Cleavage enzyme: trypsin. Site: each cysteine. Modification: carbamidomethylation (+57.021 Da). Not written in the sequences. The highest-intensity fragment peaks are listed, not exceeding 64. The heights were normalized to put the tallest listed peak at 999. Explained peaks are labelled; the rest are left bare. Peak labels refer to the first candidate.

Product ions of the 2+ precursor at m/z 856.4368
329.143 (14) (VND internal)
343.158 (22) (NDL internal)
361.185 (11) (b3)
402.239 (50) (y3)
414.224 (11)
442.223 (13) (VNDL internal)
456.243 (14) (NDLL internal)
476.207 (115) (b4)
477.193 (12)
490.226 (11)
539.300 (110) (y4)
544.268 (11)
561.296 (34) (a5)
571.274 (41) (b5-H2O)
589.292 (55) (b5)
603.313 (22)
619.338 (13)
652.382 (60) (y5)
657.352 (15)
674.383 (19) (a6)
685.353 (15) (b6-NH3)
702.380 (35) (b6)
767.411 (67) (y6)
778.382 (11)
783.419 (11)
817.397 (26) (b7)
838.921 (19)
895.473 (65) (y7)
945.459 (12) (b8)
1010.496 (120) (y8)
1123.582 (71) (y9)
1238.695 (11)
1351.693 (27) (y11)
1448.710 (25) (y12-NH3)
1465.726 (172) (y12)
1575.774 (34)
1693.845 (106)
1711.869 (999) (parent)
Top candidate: FVNDLLDQDIHNLR (very high, 99%)
Elemental formula: C75H118N22O24; Precursor error: -5.8 ppm; Share of listed intensity explained: 88%; Neutral mass: 1710.859 Da; Residues whose order the peaks leave open: F1-V2, N12-R14